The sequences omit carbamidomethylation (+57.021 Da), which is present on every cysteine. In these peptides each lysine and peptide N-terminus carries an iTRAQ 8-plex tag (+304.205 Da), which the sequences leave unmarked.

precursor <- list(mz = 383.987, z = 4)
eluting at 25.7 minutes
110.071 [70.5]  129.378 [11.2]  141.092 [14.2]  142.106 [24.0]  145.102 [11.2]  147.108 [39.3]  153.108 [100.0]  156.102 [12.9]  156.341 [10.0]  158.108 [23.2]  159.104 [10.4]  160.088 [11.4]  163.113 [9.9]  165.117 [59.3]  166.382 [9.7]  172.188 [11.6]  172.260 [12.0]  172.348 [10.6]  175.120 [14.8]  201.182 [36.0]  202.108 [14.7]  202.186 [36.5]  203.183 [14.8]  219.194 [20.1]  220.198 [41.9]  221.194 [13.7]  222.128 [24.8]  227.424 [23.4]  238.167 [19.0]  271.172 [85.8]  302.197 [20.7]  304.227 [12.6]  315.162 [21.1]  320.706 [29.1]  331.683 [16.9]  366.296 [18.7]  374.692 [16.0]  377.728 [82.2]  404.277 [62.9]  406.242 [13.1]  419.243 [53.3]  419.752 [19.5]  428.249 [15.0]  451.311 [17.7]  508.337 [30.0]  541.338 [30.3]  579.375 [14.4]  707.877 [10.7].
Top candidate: VHVNTVAGK, probability 99%
Molecular formula: C54[13C]14H117N19[15N]2O18; Calculated mass: 1531.9296 Da; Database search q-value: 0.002; Measured neutral mass: 1531.919 Da; Order not shown by the fragments: none
Explained peaks: y1 (451.31); y2 (508.34); y3 (579.38); b1 (404.28); b2 (541.34); b2++ (271.17); b3++ (320.71); b4++ (377.73); b5++ (428.25); b5-H2O++ (419.24); Imm-H (110.07)

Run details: Sample source (organism): Capra hircus. Sample conditions: strain: Anhui white goat; material: ovary; itraq mix: prepubertal and pubertal ovaries. Enzyme used for proteolysis: trypsin. Instrument of acquisition: Q Exactive HF.